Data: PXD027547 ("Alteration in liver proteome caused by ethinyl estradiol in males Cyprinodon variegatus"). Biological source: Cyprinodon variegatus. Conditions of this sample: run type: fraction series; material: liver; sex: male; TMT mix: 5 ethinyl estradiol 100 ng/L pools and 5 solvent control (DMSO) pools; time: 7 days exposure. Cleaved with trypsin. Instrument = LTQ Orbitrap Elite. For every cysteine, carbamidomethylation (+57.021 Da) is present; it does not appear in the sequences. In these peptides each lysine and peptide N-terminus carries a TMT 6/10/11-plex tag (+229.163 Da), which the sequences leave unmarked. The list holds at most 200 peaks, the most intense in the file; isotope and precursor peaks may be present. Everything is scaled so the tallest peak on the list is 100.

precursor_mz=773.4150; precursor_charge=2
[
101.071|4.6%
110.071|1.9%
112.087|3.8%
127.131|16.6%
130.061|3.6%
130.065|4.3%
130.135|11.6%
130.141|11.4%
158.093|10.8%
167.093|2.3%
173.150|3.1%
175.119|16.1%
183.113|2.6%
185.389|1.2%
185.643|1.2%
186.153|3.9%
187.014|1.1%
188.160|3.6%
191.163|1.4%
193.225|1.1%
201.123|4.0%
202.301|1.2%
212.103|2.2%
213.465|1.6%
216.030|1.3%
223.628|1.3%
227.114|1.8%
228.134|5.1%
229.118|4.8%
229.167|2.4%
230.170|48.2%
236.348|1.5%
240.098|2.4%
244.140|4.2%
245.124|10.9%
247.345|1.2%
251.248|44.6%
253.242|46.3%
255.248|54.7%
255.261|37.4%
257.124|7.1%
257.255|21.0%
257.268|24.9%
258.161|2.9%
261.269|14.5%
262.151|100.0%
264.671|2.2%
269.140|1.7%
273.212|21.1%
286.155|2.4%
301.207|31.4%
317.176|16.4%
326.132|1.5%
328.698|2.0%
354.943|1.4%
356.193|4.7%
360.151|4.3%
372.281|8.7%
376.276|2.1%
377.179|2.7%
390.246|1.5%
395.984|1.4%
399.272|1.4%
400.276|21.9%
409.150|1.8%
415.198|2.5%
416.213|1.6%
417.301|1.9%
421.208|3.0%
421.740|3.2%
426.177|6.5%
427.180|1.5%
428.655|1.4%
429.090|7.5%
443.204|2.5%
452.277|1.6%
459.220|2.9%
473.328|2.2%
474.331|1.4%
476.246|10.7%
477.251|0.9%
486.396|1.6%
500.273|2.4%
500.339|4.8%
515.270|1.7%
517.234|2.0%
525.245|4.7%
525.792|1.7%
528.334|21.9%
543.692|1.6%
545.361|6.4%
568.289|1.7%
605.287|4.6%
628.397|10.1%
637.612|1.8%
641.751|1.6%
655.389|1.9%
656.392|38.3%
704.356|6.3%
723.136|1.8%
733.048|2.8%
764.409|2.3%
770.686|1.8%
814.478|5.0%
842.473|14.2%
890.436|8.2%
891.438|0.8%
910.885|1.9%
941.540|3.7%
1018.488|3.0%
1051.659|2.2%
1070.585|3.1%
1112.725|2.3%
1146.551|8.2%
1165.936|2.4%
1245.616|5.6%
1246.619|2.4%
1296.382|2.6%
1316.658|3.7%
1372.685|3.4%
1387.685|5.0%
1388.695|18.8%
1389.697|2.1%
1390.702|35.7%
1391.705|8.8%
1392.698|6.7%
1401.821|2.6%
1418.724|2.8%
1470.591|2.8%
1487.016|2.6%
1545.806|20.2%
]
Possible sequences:
  AVQQWVEVDSR, very strong
Mods: only the fixed ones; Molecular formula: C65[13C]4H109N18[15N]O21; Theoretical neutral mass: 1544.8150 Da; Matched intensity: 48%; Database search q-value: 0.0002; Measured neutral mass: 1544.815 Da; Order not shown by the fragments: none
Labelled peaks:
262.151 → y2
230.170 → intact tag
656.392 → b4
301.207 → b1
528.334 → b3
400.276 → b2
273.212 → a1
127.131 → reporter ion
175.119 → y1
842.473 → b5
130.135 → reporter ion
130.141 → reporter ion
245.124 → y2-17
158.093 → y1-17
476.246 → y4
628.397 → a4
372.281 → a2
1146.551 → y9
890.436 → y7
704.356 → y6
1245.616 → y10
814.478 → a5
500.339 → a3
356.193 → internal VQQ
101.071 → imm Q
605.287 → y5
360.151 → y3-17
244.140 → y2-18
112.087 → imm R-17
941.540 → b6
1070.585 → b7
1018.488 → y8
459.220 → y4-17
377.179 → y3
415.198 → internal WVE
443.204 → internal QQW
1246.619 → y10 M+1
764.409 → parent-18^2
477.251 → y4 M+1
891.438 → y7 M+1